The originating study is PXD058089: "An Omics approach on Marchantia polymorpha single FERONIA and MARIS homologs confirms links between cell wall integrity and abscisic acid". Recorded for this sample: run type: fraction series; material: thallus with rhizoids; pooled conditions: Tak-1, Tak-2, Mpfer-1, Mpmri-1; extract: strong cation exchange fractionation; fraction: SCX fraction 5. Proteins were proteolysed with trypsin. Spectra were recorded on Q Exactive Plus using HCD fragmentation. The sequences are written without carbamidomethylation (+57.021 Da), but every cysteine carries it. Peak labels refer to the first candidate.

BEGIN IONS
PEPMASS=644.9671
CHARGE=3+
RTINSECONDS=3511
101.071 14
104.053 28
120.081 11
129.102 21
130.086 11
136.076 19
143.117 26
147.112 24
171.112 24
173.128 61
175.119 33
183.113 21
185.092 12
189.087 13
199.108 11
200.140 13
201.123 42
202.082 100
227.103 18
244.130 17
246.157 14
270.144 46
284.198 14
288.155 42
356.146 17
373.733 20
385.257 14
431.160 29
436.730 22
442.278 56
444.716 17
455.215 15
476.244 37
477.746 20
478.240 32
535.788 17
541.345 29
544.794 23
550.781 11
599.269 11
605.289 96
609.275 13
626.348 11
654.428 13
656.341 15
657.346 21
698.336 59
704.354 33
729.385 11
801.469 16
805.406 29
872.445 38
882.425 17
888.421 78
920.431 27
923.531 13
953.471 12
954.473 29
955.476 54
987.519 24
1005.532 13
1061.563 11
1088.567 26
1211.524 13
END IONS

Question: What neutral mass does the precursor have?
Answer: 1931.879 Da [(m/z − 1.00728) × 3].

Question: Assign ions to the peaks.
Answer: y1 +R at 175.119 | y2 +A at 246.157 | y4 +TE at 476.244 | y5 +E at 605.289 | y6 +V at 704.354 | y7 +T at 805.406 | y8 +D at 920.431 | b2 +KD at 244.130 | b5 +PEE at 599.269 | b6 +V at 698.336 | b8 +PS at 882.425 | y11-H2O(2+) at 609.275 | b2-NH3 at 227.103 | b11-H2O at 1211.524 | internal PEE at 356.146 | internal PSMD at 431.160 | internal PEEV at 455.215 | Imm-M at 104.053

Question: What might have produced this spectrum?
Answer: KDPEEVPSMDTVETEAR [secure]

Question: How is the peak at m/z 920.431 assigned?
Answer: m/z 920.431, ion y8, the last 8 residues (DTVETEAR), charge 1+.

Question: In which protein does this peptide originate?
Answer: Autophagy-related protein 3 (Mp_7g11950, A0AAF6BYL4), residues 123 to 139; it is shared, with other genes numbering 1.

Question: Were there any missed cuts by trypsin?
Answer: 1 (after K1).